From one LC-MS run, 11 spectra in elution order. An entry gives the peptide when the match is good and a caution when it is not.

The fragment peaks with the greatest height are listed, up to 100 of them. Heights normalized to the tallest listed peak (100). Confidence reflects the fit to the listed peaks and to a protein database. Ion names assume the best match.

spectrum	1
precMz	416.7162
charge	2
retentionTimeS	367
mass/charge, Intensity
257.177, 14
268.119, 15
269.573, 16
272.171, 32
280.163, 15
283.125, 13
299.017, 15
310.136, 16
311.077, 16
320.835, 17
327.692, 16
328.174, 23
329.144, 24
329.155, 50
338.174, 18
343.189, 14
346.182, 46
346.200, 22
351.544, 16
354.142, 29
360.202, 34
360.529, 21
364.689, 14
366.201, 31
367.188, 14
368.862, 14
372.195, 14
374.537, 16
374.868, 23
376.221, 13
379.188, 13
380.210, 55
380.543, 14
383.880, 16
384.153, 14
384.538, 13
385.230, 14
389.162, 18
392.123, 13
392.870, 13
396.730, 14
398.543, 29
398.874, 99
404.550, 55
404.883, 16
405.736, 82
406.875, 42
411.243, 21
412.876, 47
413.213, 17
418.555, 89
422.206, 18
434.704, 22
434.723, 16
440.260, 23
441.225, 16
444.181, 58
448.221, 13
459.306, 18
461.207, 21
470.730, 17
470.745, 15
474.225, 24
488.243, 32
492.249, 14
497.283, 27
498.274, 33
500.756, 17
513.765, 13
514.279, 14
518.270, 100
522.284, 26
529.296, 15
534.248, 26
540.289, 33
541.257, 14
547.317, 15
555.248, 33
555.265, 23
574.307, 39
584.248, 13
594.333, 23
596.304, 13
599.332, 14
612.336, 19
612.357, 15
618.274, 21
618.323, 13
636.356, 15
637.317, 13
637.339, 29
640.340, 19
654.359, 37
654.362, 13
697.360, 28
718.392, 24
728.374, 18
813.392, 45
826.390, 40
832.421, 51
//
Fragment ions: nothing assigned
Top hit: unassigned

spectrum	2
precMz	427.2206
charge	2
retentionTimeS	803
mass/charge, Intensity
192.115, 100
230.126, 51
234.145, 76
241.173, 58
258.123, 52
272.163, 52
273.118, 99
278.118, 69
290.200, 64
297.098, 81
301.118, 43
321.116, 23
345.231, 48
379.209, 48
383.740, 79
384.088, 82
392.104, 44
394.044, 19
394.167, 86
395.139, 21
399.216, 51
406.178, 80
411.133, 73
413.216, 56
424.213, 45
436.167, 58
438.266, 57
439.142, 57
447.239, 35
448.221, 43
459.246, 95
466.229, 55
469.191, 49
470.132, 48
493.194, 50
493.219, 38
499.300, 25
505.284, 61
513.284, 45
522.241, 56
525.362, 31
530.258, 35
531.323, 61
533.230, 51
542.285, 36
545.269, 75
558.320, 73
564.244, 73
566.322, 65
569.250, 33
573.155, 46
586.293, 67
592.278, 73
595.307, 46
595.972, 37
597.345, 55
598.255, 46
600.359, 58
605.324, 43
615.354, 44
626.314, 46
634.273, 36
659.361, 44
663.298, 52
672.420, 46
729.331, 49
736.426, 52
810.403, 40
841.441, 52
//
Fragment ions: nothing assigned
Top hit: no reliable match

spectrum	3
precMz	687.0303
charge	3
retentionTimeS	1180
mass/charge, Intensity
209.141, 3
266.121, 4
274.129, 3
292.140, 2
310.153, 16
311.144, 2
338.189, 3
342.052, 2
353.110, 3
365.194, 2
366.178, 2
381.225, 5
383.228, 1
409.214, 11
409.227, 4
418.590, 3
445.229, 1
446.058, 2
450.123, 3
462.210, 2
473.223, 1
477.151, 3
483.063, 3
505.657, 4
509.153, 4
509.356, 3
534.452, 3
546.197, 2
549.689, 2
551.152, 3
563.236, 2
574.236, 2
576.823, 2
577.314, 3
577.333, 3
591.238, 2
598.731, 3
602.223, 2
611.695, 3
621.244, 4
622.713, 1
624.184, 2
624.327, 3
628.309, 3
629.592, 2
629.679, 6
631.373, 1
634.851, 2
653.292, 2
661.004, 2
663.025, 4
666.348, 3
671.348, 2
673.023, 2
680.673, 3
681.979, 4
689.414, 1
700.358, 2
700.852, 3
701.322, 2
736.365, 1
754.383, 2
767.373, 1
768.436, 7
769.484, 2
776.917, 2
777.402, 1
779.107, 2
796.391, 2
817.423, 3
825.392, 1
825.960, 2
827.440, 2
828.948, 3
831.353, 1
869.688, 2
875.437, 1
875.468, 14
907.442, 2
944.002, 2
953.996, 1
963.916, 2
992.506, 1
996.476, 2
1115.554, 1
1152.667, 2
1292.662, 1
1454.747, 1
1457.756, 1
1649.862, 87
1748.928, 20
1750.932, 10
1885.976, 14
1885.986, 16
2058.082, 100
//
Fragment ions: nothing assigned
Top hit: unidentified
Seems to contain ions of: ATHVPVGEDQKQHLELTR/3 at m/z 686.70, with b3 310.153, y5 631.373, y6 768.436, y14 1649.862, y15 1748.928, y16 1885.986

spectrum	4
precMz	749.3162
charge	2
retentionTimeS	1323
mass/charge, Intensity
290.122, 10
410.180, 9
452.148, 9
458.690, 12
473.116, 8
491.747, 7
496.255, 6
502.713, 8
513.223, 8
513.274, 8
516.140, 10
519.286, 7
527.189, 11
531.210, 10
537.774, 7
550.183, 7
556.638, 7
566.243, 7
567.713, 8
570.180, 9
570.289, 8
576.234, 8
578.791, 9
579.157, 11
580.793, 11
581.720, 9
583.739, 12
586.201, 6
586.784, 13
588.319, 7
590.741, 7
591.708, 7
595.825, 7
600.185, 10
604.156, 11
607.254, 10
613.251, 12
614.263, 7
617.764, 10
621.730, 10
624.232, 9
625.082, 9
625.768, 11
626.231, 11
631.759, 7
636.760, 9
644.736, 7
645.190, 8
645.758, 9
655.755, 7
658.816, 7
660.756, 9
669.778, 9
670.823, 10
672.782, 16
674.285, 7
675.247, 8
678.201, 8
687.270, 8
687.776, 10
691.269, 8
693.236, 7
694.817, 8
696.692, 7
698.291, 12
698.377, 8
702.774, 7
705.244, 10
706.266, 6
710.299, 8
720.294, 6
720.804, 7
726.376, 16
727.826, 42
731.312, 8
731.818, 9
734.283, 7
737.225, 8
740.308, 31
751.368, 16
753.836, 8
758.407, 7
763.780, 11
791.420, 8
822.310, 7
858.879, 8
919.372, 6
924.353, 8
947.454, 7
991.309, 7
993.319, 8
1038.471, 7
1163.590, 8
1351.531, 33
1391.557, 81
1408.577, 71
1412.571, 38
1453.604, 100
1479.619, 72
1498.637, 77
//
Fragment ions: nothing assigned
Top hit: not identified

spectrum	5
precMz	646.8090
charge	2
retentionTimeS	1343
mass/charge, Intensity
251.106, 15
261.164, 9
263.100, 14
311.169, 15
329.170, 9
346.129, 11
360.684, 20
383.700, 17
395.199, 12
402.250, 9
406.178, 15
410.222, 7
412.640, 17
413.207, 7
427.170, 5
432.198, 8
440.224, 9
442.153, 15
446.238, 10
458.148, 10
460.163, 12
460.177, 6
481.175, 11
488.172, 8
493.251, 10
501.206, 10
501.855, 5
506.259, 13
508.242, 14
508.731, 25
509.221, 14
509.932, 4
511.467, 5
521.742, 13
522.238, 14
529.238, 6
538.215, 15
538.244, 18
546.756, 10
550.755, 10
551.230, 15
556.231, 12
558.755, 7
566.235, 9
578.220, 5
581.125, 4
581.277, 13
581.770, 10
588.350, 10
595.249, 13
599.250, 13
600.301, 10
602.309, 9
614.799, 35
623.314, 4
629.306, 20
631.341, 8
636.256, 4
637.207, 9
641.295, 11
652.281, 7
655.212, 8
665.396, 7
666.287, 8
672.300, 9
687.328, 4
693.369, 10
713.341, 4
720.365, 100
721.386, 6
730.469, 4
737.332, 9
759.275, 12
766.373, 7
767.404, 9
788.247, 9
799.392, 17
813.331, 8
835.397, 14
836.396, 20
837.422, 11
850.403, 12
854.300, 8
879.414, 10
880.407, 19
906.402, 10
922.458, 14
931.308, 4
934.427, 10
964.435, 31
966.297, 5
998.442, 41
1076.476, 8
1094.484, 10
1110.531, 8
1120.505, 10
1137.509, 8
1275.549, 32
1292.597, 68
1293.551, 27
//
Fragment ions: nothing assigned
Top hit: unassigned

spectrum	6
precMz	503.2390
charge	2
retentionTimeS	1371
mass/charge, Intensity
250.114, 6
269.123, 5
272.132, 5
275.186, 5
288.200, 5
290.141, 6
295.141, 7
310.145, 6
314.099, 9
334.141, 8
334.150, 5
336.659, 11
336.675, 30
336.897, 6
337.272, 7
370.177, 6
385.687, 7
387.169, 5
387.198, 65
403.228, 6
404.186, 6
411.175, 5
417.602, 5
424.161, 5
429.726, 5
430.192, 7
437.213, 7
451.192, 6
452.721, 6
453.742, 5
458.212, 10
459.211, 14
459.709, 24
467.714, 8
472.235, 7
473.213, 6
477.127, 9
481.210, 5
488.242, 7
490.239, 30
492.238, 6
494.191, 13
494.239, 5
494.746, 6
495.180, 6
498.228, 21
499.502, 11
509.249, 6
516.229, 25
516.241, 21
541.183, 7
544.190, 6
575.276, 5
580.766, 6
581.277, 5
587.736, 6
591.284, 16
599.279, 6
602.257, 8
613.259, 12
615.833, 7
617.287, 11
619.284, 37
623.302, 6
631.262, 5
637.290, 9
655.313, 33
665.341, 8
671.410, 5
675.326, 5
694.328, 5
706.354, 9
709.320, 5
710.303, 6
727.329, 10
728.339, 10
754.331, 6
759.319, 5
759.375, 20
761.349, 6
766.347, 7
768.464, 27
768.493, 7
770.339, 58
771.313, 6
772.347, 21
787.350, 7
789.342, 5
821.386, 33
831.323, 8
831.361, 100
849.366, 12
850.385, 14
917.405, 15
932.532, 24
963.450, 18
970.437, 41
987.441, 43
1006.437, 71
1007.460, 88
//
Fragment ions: nothing assigned
Top hit: unidentified

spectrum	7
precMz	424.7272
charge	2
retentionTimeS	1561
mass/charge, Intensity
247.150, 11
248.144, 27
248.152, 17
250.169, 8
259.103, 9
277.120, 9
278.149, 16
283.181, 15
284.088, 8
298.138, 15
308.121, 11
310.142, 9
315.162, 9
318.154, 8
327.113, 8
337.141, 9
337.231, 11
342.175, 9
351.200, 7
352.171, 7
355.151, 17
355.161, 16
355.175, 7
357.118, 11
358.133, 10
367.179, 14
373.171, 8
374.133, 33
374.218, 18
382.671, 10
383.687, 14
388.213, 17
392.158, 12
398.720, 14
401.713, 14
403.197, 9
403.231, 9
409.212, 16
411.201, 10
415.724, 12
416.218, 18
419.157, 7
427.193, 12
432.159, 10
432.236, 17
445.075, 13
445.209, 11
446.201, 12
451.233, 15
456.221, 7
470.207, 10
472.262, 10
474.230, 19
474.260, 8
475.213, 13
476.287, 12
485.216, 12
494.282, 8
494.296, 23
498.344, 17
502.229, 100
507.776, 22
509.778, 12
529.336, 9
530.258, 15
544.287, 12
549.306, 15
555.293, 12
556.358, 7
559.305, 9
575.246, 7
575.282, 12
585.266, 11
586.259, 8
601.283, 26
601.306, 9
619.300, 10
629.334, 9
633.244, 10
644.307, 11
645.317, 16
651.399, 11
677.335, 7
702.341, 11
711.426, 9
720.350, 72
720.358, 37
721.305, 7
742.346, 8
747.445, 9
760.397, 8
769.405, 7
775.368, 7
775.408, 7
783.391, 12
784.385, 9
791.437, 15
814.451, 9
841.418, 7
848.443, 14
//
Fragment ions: nothing assigned
Top hit: not identified

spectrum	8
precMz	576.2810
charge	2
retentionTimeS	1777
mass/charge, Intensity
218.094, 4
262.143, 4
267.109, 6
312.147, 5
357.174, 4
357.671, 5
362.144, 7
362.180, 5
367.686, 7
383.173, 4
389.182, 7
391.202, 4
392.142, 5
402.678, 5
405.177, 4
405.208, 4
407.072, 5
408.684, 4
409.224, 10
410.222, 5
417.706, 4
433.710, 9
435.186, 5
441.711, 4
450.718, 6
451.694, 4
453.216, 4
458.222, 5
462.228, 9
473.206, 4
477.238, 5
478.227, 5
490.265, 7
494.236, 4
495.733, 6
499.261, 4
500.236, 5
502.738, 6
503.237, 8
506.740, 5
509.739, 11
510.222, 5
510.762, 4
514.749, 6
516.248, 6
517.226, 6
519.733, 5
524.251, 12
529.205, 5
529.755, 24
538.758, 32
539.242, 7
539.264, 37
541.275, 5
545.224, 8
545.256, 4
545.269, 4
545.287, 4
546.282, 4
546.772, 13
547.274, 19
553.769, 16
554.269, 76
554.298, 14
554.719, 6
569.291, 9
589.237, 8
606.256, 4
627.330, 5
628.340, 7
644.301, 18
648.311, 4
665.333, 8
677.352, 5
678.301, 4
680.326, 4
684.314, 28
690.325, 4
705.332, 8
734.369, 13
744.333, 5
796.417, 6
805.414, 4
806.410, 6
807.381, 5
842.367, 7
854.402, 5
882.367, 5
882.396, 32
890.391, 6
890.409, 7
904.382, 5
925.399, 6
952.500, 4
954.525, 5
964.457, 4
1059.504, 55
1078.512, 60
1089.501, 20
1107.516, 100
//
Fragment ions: nothing assigned
Top hit: no confident match

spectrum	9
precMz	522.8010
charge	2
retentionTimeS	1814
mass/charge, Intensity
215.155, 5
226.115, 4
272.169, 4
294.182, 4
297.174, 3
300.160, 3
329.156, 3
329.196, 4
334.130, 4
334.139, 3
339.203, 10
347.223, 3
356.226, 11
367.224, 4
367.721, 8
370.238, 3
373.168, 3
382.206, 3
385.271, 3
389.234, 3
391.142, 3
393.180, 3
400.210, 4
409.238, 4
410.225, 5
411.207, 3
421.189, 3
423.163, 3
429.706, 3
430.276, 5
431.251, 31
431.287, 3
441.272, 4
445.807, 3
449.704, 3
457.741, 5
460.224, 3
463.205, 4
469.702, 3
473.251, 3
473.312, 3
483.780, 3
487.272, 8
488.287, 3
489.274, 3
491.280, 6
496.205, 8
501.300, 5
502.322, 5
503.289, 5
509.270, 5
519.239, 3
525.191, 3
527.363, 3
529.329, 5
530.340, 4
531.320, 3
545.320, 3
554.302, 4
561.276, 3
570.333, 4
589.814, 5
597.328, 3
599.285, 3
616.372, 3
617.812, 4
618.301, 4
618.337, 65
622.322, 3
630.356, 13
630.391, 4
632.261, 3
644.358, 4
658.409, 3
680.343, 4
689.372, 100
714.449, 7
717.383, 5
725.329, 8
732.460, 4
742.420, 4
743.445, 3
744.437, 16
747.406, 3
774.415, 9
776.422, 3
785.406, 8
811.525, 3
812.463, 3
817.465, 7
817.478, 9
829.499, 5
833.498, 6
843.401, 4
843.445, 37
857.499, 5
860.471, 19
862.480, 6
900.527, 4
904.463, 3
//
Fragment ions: nothing assigned
Top hit: no confident match

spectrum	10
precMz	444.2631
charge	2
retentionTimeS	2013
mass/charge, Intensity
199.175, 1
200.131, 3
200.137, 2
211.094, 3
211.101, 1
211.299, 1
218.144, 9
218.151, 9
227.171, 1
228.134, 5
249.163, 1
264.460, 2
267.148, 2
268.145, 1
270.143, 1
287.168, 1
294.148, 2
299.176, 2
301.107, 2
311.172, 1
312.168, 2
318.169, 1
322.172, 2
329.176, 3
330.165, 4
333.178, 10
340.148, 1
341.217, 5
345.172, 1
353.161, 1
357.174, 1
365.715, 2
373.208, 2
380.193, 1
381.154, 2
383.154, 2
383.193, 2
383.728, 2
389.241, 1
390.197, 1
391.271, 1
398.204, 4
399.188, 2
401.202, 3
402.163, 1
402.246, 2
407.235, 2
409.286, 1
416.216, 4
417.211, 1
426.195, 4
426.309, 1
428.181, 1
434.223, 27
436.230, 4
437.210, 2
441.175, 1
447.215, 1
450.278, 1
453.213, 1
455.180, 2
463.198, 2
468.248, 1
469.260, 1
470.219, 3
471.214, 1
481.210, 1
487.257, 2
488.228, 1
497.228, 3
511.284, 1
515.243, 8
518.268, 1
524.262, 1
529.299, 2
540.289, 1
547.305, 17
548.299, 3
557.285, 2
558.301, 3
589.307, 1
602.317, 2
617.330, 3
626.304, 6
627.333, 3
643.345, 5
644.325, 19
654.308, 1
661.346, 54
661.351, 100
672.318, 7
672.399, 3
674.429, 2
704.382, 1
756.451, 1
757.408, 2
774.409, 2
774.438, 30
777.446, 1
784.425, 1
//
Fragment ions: nothing assigned
Top hit: unknown

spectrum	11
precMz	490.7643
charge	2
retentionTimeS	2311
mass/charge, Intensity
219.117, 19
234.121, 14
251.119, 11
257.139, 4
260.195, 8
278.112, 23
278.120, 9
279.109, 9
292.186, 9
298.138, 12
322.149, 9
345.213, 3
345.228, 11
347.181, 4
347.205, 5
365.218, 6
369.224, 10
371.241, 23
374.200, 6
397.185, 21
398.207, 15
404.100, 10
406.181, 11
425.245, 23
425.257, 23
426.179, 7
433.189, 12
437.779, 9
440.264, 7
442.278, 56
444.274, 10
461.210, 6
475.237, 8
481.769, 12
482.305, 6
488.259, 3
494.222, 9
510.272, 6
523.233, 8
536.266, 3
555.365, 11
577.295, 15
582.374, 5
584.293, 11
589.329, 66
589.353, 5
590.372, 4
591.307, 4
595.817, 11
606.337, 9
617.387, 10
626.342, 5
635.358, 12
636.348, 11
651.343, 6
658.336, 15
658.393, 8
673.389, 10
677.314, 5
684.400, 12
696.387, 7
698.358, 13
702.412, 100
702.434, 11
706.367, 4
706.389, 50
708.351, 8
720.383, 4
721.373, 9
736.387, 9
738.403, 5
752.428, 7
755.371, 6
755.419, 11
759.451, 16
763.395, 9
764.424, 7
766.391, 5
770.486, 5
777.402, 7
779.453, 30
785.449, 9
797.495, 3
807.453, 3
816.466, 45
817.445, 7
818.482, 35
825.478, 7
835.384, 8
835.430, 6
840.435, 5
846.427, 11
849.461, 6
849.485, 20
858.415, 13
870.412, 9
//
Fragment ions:
589.329 y5
702.412 y6
849.485 y7
425.245 y7++
606.337 b5
684.400 y6-H2O
475.237 b4-H2O
251.119 a2
481.769 precursor-H2O++
Top hit: MFLTLAER [55%]; or other [45%]

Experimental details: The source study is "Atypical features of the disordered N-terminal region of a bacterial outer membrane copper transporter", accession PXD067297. Origin (species): Caulobacter vibrioides NA1000. Recorded for this sample: strain: NA1000; medium: PYE. Proteolysis: trypsin. Instrument | timsTOF Pro.